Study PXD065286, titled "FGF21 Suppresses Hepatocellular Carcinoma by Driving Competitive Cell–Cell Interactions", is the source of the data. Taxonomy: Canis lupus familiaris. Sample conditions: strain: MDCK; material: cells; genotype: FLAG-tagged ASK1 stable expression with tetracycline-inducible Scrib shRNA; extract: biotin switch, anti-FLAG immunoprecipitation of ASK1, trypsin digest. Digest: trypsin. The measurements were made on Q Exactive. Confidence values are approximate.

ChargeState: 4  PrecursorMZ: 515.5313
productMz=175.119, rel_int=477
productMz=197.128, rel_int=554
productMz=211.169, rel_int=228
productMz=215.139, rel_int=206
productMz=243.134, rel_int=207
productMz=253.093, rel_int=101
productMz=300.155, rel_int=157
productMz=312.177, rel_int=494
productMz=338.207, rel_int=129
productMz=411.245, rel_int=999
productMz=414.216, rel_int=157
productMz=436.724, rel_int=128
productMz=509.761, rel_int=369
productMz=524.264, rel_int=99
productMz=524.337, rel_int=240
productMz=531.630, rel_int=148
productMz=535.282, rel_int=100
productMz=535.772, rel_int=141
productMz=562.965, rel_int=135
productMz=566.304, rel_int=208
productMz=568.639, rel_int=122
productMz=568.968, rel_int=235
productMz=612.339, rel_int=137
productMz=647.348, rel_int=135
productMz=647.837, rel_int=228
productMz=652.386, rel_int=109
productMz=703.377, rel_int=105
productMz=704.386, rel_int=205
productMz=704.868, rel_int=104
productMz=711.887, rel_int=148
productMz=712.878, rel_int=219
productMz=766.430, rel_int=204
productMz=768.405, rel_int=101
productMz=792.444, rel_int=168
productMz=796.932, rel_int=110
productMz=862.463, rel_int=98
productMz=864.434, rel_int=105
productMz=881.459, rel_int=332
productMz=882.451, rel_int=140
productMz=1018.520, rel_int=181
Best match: [Gln->pyro-Glu]-QILEGLKYLHDNQIVHR
Assignment confidence: near certain
Alternatives: none in contention
Precursor error: -2.4 ppm; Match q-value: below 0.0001
Annotation: y1+ 175.119, a2+ 197.128, int(LE-CO) 215.139, int(LE) 243.134, int(HD) 253.093, int(LEG) 300.155, y2+ 312.177, b3+ 338.207, y3+ 411.245, int(YLH) 414.216, y8++ 509.761, b5+ 524.264, y4+ 524.337, y13+++ 531.630, y9++ 566.304, y15+++ 612.339, b11++ 647.348, y10++ 647.837, y5+ 652.386, y11-NH3++ 703.377, y11++ 711.887, y6+ 766.430, b13++ 768.405, y13++ 796.932, y7-NH3+ 864.434, y7+ 881.459, y8+ 1018.520